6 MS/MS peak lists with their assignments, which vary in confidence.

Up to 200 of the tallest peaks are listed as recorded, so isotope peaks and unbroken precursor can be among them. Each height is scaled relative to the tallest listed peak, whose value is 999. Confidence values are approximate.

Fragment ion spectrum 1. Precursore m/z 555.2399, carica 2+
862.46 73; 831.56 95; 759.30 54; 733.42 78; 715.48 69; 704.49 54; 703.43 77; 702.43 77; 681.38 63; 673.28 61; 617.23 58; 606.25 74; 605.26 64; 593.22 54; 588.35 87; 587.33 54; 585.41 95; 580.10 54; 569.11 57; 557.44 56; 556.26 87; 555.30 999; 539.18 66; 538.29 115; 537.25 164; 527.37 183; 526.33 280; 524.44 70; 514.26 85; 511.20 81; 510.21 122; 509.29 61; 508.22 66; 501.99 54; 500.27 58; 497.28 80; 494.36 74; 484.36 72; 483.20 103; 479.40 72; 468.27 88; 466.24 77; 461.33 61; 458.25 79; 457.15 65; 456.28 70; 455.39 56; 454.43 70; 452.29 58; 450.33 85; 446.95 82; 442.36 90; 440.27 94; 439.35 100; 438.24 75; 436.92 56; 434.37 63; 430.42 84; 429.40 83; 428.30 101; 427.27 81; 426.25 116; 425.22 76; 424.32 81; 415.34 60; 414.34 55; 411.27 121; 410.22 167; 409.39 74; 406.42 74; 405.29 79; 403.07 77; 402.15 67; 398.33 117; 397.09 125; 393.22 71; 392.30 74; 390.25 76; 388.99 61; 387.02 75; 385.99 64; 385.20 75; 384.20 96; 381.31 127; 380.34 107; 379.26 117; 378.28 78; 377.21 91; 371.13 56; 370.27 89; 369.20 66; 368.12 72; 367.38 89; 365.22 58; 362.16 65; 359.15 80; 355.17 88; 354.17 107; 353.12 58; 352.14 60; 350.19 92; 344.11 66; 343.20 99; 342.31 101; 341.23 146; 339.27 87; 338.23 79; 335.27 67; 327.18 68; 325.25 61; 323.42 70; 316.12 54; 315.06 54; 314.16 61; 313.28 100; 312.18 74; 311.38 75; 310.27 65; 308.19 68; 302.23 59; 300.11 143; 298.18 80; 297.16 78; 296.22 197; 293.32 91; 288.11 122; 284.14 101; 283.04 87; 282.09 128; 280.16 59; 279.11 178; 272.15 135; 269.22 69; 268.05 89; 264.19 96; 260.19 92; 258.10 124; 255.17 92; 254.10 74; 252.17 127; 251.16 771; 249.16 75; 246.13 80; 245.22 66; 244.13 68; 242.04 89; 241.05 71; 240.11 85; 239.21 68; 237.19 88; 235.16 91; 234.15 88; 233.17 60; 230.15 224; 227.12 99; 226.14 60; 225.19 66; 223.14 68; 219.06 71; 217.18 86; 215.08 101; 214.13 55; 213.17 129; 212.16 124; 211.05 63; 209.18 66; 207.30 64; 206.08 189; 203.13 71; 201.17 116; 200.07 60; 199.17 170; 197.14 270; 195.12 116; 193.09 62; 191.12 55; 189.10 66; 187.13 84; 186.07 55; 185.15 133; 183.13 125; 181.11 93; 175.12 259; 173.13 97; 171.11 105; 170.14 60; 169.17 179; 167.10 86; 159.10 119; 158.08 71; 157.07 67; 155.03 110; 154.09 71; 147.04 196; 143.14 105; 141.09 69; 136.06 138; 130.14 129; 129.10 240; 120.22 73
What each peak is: 147.04 -> y1, 526.33 -> y4, 673.28 -> y5, 279.11 -> b2, 350.19 -> b3, 681.38 -> b6, 129.10 -> y1-H2O, 230.15 -> y2-H3PO4, 733.42 -> y7-H3PO4, 251.16 -> a2, 120.22 -> imm. F
ID: MFASFPTT[Phospho]K (60%); or MFASFPT[Phospho]TK (35%)
Protein: Hemoglobin subunit alpha (Hba, P01942)

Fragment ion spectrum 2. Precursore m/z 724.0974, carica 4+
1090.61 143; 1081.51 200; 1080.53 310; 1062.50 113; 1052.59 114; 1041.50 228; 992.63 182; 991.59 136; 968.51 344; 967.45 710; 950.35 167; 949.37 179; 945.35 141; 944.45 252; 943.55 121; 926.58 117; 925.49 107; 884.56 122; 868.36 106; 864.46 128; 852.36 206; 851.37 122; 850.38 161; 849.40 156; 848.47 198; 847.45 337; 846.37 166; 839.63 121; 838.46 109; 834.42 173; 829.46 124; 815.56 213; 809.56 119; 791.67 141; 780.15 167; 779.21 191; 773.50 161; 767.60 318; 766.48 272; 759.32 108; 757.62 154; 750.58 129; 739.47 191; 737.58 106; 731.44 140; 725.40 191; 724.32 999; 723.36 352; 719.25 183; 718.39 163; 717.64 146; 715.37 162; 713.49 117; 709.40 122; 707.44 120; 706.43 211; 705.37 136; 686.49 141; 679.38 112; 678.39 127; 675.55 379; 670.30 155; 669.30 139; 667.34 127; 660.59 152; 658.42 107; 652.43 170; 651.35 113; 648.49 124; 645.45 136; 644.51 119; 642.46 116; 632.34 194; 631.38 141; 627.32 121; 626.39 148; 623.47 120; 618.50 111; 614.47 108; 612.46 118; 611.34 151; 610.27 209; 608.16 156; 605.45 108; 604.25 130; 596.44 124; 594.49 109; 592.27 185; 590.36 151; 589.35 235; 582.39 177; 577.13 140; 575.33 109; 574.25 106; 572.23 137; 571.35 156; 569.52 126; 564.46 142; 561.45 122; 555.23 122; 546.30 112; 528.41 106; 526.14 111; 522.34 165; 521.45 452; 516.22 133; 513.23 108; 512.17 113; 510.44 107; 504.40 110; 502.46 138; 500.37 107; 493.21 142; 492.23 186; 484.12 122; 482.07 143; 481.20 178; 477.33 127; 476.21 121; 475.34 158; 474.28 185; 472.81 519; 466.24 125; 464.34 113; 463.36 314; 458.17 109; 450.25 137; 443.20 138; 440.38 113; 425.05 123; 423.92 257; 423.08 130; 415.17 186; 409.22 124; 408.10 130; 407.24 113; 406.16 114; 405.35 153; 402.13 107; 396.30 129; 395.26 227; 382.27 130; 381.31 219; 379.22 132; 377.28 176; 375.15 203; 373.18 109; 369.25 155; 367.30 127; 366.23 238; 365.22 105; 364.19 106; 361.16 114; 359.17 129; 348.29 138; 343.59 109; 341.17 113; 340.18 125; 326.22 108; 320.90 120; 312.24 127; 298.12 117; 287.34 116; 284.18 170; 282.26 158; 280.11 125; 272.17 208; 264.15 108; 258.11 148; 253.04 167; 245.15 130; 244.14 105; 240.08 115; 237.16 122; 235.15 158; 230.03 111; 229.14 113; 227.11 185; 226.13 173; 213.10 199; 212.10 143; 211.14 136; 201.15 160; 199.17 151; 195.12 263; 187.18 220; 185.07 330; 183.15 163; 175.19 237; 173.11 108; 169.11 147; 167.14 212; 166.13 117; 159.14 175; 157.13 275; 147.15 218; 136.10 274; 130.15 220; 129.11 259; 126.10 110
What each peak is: 147.15 -> y1, 284.18 -> y2, 381.31 -> y3, 847.45 -> y7, 944.45 -> y8, 1041.50 -> y9, 521.45 -> y9^2, 815.56 -> y15^2, 229.14 -> b2, 366.23 -> b3, 481.20 -> b4, 610.27 -> b5, 852.36 -> b7, 967.45 -> b8, 1080.53 -> b9, 589.35 -> b10^2, 129.11 -> y1-H2O, 450.25 -> y4-H3PO4, 652.43 -> y6-H3PO4, 943.55 -> y9-H3PO4, 705.37 -> b6-H2O, 834.42 -> b7-H2O, 201.15 -> a2, 848.47 -> y7 iso1, 945.35 -> y8 iso1, 968.51 -> b8 iso1, 1081.51 -> b9 iso1
ID: EVHDELEDLPSPPPPLSPPPTTS[Phospho]PHK (90%); or EVHDELEDLPSPPPPLSPPPT[Phospho]TSPHK (5%)
Modifications: phosphorylation on S23; Elemental formula: C126H194N31O45P; Calculated mass: 2892.3583 Da; Protein: Gephyrin (Gphn, Q8BUV3); Residues whose order the peaks leave open: E1-V2, L6-E7, P12-S17, P20-S23

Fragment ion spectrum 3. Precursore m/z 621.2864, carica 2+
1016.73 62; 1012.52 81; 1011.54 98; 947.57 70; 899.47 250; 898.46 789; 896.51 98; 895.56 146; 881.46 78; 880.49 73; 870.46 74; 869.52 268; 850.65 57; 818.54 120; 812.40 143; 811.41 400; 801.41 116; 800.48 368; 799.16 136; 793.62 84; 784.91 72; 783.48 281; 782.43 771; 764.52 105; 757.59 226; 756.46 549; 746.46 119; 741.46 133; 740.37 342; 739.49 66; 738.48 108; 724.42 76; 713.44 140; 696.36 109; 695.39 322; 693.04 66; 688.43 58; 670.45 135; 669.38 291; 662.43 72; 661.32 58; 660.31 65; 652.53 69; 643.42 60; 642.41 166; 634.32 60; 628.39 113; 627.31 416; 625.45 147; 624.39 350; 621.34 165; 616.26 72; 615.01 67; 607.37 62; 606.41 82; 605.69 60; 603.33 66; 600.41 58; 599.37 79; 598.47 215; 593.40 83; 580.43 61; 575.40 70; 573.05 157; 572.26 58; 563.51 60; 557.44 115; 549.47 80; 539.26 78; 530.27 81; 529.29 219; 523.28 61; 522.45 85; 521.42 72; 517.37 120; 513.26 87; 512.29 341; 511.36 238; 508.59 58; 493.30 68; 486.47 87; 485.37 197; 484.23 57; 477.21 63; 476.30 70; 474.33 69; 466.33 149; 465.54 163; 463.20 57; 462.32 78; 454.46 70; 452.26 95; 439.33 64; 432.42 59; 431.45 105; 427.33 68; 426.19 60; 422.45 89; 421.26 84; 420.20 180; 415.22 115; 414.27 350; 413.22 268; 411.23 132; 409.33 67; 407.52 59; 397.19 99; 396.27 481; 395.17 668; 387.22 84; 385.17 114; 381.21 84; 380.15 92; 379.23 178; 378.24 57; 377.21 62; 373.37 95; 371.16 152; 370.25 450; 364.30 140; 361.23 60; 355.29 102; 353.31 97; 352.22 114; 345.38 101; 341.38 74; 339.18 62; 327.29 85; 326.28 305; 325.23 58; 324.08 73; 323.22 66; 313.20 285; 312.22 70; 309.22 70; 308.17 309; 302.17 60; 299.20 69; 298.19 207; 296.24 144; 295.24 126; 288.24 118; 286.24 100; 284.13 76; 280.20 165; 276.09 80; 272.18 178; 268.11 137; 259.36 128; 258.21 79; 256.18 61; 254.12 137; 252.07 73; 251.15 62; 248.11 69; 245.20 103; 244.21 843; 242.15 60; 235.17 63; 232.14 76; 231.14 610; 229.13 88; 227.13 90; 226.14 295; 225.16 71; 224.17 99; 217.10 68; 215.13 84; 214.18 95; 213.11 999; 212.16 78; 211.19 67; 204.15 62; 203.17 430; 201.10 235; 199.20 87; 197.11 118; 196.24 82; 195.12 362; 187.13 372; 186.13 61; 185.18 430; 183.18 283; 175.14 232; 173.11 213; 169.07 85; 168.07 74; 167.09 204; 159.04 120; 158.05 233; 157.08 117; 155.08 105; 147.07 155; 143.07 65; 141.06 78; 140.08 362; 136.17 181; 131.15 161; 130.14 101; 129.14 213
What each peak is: 147.07 -> y1, 244.21 -> y2, 411.23 -> y3, 512.29 -> y4, 627.31 -> y5, 740.37 -> y6, 811.41 -> y7, 898.46 -> y8, 1011.54 -> y9, 231.14 -> b2, 129.14 -> y1-H2O, 313.20 -> y3-H3PO4, 414.27 -> y4-H3PO4, 529.29 -> y5-H3PO4, 642.41 -> y6-H3PO4, 713.44 -> y7-H3PO4, 800.48 -> y8-H3PO4, 880.49 -> y8-H2O, 213.11 -> b2-H2O, 326.28 -> b3-H2O, 413.22 -> b4-H2O, 484.23 -> b5-H2O, 203.17 -> a2, 415.22 -> y4-H3PO4 iso1, 513.26 -> y4 iso1, 530.27 -> y5-H3PO4 iso1, 628.39 -> y5 iso1, 643.42 -> y6-H3PO4 iso1, 741.46 -> y6 iso1, 801.41 -> y8-H3PO4 iso1, 812.40 -> y7 iso1, 899.47 -> y8 iso1, 1012.52 -> y9 iso1
ID: ETISAIDTS[Phospho]PK (99%)
Modifications: phosphorylation on S9; Elemental formula: C49H85N12O23P; Calculated mass: 1240.5588 Da; Protein: Protein shisa-6 (Shisa6, Q3UH99); Residues whose order the peaks leave open: E1-T2

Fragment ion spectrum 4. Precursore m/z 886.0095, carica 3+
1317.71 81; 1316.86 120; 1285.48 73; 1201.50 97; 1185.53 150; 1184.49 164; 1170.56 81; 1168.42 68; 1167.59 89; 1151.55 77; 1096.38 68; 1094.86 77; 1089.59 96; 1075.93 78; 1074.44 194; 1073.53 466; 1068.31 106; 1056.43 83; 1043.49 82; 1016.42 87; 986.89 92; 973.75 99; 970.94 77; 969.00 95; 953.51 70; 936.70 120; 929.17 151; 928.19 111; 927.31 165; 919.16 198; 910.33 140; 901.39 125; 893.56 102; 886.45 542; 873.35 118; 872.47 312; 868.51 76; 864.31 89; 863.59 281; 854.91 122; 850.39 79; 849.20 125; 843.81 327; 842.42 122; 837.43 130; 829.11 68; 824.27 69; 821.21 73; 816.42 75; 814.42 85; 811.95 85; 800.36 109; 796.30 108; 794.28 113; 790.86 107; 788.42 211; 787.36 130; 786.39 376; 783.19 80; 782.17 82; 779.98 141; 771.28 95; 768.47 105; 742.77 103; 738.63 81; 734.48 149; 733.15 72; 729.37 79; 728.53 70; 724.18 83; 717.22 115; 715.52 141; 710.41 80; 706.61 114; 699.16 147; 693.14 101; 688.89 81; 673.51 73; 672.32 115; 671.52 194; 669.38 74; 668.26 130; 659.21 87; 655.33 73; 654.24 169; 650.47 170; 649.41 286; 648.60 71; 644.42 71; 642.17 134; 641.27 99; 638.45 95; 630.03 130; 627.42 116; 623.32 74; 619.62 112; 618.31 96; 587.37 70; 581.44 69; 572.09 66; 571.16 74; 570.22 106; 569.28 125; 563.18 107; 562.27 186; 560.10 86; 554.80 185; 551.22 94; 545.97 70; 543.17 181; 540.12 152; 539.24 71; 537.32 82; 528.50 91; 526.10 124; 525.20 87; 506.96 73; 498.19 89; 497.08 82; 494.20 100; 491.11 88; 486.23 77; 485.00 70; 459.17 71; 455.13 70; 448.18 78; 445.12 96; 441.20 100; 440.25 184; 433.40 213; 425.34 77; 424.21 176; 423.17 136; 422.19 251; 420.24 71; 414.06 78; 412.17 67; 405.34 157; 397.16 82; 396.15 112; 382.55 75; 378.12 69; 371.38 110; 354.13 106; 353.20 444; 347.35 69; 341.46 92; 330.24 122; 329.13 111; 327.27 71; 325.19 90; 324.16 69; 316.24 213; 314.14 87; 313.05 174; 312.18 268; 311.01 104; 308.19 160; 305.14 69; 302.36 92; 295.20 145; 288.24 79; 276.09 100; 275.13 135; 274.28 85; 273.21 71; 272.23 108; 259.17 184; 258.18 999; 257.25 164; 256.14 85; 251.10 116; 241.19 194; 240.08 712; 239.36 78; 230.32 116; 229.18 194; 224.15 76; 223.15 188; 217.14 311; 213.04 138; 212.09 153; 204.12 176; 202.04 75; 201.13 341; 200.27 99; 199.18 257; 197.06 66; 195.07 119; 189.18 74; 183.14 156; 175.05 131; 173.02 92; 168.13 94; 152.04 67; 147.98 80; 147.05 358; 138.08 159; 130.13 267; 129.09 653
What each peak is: 147.05 -> y1, 433.40 -> y4, 217.14 -> y4^2, 562.27 -> y5, 649.41 -> y6, 786.39 -> y7, 901.39 -> y8, 1016.42 -> y9, 1073.53 -> y10, 1201.50 -> y11, 258.18 -> b2, 587.37 -> b5, 872.47 -> b8, 129.09 -> y1-H2O, 257.25 -> y2-H2O, 768.47 -> y7-H2O, 240.08 -> b2-H2O, 353.20 -> b3-H2O, 569.28 -> b5-H2O, 354.13 -> b3-H2O iso1, 787.36 -> y7 iso1, 873.35 -> b8 iso1, 1074.44 -> y10 iso1
ID: EQLSEVEGS[Phospho]GEDDQGDDHSESAQK (99%)
Modifications: phosphorylation on S9; Elemental formula: C100H155N30O53P; Calculated mass: 2655.0093 Da; Protein: Ubiquitin carboxyl-terminal hydrolase 4 (Usp4, P35123); Residues whose order the peaks leave open: E1-Q2, L3-E5, V6-G8, S9-D13, S21-Q23

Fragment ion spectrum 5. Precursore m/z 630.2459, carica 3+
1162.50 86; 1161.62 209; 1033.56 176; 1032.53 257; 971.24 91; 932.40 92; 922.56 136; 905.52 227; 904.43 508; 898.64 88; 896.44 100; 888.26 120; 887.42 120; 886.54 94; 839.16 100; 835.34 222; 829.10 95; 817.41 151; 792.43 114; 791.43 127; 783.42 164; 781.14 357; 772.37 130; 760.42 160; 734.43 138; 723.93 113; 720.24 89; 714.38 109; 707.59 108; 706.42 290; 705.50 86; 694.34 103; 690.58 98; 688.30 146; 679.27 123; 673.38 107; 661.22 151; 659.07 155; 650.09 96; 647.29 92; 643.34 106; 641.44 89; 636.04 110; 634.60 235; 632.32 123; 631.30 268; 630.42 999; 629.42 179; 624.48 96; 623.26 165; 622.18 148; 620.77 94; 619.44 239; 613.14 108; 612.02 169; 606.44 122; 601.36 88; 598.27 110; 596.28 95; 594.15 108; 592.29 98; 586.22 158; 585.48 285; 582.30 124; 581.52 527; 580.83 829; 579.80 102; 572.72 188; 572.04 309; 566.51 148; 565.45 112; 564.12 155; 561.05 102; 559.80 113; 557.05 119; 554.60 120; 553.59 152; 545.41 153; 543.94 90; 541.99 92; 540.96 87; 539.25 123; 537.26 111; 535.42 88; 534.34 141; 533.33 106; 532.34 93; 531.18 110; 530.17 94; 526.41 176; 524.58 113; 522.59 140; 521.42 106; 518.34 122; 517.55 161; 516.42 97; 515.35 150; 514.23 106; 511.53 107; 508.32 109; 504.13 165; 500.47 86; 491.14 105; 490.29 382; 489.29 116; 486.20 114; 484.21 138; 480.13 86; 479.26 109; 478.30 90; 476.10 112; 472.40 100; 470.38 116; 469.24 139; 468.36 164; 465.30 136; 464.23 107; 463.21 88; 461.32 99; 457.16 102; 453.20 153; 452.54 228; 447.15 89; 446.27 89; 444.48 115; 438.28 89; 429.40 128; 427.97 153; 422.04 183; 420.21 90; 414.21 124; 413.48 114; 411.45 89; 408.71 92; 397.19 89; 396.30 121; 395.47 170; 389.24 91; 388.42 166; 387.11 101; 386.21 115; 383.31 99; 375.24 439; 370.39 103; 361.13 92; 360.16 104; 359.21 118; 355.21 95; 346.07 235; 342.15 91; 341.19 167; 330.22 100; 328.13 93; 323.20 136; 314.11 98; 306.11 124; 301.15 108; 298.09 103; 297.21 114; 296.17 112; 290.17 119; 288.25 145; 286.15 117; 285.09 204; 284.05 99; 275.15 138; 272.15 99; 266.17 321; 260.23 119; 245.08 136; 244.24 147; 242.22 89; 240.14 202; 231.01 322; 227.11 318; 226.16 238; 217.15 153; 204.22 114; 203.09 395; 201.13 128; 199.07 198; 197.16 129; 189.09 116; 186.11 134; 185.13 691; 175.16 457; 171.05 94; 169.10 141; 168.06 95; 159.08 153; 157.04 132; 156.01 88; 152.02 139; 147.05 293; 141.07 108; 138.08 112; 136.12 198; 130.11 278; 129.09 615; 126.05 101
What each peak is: 175.16 -> y1, 288.25 -> y2, 375.24 -> y3, 490.29 -> y4, 706.42 -> y6, 835.34 -> y7, 772.37 -> y12^2, 231.01 -> b2, 346.07 -> b3, 622.18 -> b5, 585.48 -> y10-H3PO4^2, 781.14 -> y13-H3PO4^2, 328.13 -> b3-H2O, 457.16 -> b4-H2O, 203.09 -> a2, 887.42 -> b7 or y14^2, 491.14 -> y4 iso1, 707.59 -> y6 iso1
ID: DDDEFHKS[Phospho]ESEDSIR (85%); or DDDEFHKSES[Phospho]EDSIR (15%)
Modifications: phosphorylation on S8; Elemental formula: C73H110N21O36P; Calculated mass: 1887.7160 Da; Protein: Sodium channel protein type 1 subunit alpha (Scn1a, A2APX8); Residues whose order the peaks leave open: E4-F5, H6-S8, S10-E11

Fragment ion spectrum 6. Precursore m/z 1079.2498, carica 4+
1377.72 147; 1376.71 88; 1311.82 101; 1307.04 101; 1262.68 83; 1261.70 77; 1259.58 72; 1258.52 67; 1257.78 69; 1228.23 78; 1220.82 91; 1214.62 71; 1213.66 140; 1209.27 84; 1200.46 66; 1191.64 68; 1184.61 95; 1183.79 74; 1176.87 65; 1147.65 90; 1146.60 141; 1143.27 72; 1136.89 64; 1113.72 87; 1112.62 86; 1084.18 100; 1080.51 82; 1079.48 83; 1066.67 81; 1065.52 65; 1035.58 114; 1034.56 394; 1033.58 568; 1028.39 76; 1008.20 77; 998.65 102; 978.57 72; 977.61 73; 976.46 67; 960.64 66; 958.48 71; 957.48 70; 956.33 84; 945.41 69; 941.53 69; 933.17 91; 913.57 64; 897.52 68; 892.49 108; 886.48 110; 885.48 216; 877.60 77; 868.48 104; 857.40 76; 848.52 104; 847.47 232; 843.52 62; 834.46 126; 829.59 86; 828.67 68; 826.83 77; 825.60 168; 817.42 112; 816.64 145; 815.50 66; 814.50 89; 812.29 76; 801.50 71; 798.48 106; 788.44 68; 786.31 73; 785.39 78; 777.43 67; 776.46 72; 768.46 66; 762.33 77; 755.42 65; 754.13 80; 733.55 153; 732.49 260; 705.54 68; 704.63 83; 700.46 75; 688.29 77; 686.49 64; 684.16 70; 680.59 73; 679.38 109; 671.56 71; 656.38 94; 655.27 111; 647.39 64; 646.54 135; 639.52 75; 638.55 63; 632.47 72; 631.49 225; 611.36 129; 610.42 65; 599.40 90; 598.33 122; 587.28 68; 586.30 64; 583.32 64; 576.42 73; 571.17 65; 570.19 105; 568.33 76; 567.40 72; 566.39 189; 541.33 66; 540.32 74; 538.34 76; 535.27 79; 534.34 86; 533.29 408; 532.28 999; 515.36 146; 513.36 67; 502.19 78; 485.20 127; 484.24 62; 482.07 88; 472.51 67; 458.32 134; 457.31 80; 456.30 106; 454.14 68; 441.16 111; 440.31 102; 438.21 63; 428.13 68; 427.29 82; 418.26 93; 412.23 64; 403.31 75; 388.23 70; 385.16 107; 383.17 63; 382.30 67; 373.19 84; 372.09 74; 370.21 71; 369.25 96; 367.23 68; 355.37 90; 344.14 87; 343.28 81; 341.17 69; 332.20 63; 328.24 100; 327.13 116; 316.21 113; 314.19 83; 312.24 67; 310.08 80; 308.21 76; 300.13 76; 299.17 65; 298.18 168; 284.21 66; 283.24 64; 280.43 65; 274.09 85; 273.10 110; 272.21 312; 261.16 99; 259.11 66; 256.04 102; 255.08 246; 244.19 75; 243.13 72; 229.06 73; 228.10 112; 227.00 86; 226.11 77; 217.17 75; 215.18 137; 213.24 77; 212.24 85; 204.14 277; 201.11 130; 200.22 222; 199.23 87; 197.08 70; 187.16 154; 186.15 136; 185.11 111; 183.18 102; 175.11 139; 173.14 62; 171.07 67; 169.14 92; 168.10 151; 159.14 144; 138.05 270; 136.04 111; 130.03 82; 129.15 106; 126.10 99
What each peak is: nothing assigned
ID: unassigned

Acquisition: Organism(s): Mus musculus. Mass spectrometer: Orbitrap Fusion Lumos. Expect fragment mass errors of up to 0.5 m/z.